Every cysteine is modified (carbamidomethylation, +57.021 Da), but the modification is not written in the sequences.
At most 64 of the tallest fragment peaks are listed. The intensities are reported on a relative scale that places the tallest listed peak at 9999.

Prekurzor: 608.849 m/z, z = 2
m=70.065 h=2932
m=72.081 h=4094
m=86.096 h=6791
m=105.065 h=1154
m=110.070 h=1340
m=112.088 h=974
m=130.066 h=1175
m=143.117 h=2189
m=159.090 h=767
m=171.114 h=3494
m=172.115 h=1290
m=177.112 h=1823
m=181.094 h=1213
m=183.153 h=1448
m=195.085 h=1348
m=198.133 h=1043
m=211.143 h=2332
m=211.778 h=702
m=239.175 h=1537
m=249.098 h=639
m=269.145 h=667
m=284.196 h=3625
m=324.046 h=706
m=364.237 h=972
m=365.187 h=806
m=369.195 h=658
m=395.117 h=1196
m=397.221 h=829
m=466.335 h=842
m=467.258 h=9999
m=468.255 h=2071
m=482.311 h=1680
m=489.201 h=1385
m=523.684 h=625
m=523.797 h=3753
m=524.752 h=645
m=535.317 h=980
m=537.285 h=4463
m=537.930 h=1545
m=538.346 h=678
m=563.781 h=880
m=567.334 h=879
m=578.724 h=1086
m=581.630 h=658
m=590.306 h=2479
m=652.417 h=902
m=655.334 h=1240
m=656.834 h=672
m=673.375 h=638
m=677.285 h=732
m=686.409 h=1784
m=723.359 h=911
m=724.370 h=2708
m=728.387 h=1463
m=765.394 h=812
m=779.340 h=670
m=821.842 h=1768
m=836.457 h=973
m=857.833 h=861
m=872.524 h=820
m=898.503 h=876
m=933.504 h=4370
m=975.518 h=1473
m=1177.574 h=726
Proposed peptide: VALPLWPAHGR (confident)
Matched intensity: 52% | Cleavages seen: 6 of 10 | Protein match: Zonadhesin (ZAN, A0A9L0S0J2) | Organism: Equus caballus | Observed mass: 1215.683 Da
Annotated peaks:
m=70.065 h=2932 "immonium P"
m=72.081 h=4094 "immonium V"
m=86.096 h=6791 "immonium L/I"
m=105.065 h=1154 "n/a"
m=110.070 h=1340 "immonium H"
m=112.088 h=974 "immonium R-NH3"
m=130.066 h=1175 "n/a"
m=143.117 h=2189 "a2"
m=159.090 h=767 "immonium W"
m=171.114 h=3494 "b2"
m=172.115 h=1290 "n/a"
m=177.112 h=1823 "n/a"
m=181.094 h=1213 "n/a"
m=183.153 h=1448 "n/a"
m=195.085 h=1348 "n/a"
m=198.133 h=1043 "n/a"
m=211.143 h=2332 "int(LP)"
m=211.778 h=702 "n/a"
m=239.175 h=1537 "n/a"
m=249.098 h=639 "n/a"
m=269.145 h=667 "y5^2"
m=284.196 h=3625 "b3"
m=324.046 h=706 "n/a"
m=364.237 h=972 "n/a"
m=365.187 h=806 "n/a"
m=369.195 h=658 "y3"
m=395.117 h=1196 "n/a"
m=397.221 h=829 "int(PLW)"
m=466.335 h=842 "n/a"
m=467.258 h=9999 "y8^2"
m=468.255 h=2071 "n/a"
m=482.311 h=1680 "n/a"
m=489.201 h=1385 "n/a"
m=523.684 h=625 "n/a"
m=523.797 h=3753 "y9^2"
m=524.752 h=645 "n/a"
m=535.317 h=980 "n/a"
m=537.285 h=4463 "y5"
m=537.930 h=1545 "n/a"
m=538.346 h=678 "n/a"
m=563.781 h=880 "n/a"
m=567.334 h=879 "n/a"
m=578.724 h=1086 "n/a"
m=581.630 h=658 "n/a"
m=590.306 h=2479 "n/a"
m=652.417 h=902 "n/a"
m=655.334 h=1240 "n/a"
m=656.834 h=672 "n/a"
m=673.375 h=638 "n/a"
m=677.285 h=732 "n/a"
m=686.409 h=1784 "n/a"
m=723.359 h=911 "y6"
m=724.370 h=2708 "n/a"
m=728.387 h=1463 "n/a"
m=765.394 h=812 "n/a"
m=779.340 h=670 "n/a"
m=821.842 h=1768 "n/a"
m=836.457 h=973 "y7"
m=857.833 h=861 "n/a"
m=872.524 h=820 "n/a"
m=898.503 h=876 "n/a"
m=933.504 h=4370 "y8"
m=975.518 h=1473 "n/a"
m=1177.574 h=726 "n/a"

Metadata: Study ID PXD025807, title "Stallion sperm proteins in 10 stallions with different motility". The sample analysed here came from Equus caballus. The peptides result from digestion with trypsin. Ions fragmented via CID.